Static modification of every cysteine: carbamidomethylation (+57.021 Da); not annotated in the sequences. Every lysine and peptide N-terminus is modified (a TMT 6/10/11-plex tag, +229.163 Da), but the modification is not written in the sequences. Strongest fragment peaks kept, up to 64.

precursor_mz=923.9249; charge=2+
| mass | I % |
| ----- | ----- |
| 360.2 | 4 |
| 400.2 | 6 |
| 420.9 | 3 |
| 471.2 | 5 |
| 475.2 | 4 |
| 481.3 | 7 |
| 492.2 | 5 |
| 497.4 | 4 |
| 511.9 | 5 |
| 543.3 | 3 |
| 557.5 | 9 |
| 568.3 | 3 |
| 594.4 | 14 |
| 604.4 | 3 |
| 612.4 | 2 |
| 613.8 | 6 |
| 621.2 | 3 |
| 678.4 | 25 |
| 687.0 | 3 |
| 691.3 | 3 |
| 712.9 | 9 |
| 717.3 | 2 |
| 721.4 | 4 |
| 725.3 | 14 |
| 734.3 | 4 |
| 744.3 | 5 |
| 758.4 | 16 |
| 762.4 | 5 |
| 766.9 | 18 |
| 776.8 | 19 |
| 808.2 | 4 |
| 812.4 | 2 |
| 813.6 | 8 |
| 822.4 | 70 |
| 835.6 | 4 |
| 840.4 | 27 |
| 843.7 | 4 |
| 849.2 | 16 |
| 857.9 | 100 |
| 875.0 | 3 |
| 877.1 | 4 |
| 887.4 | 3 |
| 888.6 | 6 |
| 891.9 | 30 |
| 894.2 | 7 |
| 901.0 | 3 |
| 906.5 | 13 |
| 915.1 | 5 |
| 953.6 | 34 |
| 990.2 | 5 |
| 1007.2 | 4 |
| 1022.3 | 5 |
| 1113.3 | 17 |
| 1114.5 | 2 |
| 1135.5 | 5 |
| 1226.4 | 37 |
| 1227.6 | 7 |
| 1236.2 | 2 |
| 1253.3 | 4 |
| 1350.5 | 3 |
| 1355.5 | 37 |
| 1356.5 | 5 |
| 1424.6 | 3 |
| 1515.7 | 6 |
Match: NHIMDLCIECQAN
Probability correct: 99%
PTMs: only the fixed ones | Calculated monoisotopic mass: 1845.8375 Da | Precursor mass error: -1.2 ppm | Matched intensity: 66% | Cleavages seen: 10 of 12 | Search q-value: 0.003 | Measured neutral mass: 1845.835 Da
Fragment ions: 475.2 -> y4-NH3 | 481.3 -> b2 | 492.2 -> y4 | 557.5 -> b7++ | 594.4 -> b3 | 621.2 -> y5 | 678.4 -> b9++ | 717.3 -> y6-NH3 | 725.3 -> b4 | 734.3 -> y6 | 758.4 -> b10++ | 812.4 -> a5 | 822.4 -> b5-H2O or b11++ | 840.4 -> b5 | 857.9 -> b12++ | 894.2 -> y7 | 915.1 -> prec-H2O++ | 953.6 -> b6 | 1113.3 -> b7 | 1114.5 -> b7 M+1 | 1226.4 -> b8 | 1227.6 -> b8 M+1 | 1355.5 -> b9 | 1356.5 -> b9 M+1 | 1515.7 -> b10

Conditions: The sample originates from Homo sapiens. The sample was digested using trypsin. Acquired on Orbitrap Fusion with CID. The fragment scans are low resolution (about ±0.5 m/z).